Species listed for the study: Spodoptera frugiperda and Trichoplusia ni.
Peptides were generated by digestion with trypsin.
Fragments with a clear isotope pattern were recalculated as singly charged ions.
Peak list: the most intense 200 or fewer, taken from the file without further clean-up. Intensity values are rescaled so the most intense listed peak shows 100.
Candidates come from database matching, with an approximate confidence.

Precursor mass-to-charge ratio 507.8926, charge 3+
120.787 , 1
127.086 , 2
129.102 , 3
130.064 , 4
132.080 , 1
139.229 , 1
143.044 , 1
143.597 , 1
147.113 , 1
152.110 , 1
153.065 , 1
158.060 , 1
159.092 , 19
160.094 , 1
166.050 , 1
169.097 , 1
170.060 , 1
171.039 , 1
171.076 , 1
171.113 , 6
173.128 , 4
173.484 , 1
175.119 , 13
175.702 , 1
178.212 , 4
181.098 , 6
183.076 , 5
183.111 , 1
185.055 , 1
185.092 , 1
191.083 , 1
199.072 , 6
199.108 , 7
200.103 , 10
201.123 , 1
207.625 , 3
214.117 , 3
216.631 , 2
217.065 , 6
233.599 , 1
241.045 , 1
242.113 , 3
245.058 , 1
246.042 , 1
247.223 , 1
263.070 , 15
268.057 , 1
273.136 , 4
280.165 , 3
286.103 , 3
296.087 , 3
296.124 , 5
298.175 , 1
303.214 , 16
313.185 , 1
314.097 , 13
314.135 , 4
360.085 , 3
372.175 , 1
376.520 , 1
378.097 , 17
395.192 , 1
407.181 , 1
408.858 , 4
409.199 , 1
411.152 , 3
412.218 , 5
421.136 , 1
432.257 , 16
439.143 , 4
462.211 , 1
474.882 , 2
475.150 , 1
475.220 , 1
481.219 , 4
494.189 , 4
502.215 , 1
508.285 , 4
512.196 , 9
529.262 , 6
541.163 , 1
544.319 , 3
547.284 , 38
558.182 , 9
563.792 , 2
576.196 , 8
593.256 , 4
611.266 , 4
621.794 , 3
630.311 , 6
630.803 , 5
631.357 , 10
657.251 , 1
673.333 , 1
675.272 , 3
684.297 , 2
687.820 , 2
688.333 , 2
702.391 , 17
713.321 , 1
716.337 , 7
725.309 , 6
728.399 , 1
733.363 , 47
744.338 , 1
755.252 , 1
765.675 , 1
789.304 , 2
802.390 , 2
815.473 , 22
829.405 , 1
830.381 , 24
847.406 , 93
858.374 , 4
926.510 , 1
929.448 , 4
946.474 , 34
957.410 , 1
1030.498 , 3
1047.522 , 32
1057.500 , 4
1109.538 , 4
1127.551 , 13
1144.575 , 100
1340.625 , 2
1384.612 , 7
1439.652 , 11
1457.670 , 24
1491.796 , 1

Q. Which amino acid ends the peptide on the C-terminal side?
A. R = arginine.

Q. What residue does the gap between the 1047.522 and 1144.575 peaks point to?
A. Between the peaks lies a gap of 97.053, matching proline (P), for which the residue mass is 97.053.

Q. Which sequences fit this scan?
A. M[Oxidation]DDPTVNWDEKR [firm]

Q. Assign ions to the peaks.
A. 175.119 y1; 303.214 y2; 152.110 y2++; 432.257 y3; 216.631 y3++; 547.284 y4; 733.363 y5; 847.406 y6; 946.474 y7; 1047.522 y8; 1144.575 y9; 630.311 y10++; 687.820 y11++; 263.070 b2; 378.097 b3; 475.150 b4; 576.196 b5; 675.272 b6; 789.304 b7; 143.597 y2-NH3++; 207.625 y3-H2O++; 716.337 y5-NH3; 830.381 y6-NH3; 929.448 y7-NH3; 1030.498 y8-NH3; 1127.551 y9-NH3; 621.794 y10-NH3++; 199.072 b2-CH4SO; 245.058 b2-H2O; 314.097 b3-CH4SO; 360.085 b3-H2O; 411.152 b4-CH4SO; 512.196 b5-CH4SO; 558.182 b5-H2O; 611.266 b6-CH4SO; 657.251 b6-H2O; 725.309 b7-CH4SO; 502.215 precursor-NH3+++; 171.113 int(PT-CO); 173.128 int(TV-CO); 181.098 int(PT-H2O); 183.111 int(TV-H2O); 199.108 int(PT); 201.123 int(TV); 214.117 int(VN); 280.165 int(PTV-H2O); 296.124 int(DPT-H2O); 298.175 int(PTV); 314.135 int(DPT); 412.218 int(PTVN); 159.092 W immonium; 160.094 W immonium isotope

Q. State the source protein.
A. Eukaryotic peptide chain release factor GTP-binding subunit ERF3A isoform X1 (LOC118264000, A0A2H1VE87, Spodoptera frugiperda), residues 363 to 374 (not unique: other genes encoding it, 1).

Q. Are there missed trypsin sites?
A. It contains 1, located after K11.

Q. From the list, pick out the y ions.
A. y1, y2, y3, y4, y5, y6, y7, y8, y9, y10 and y11.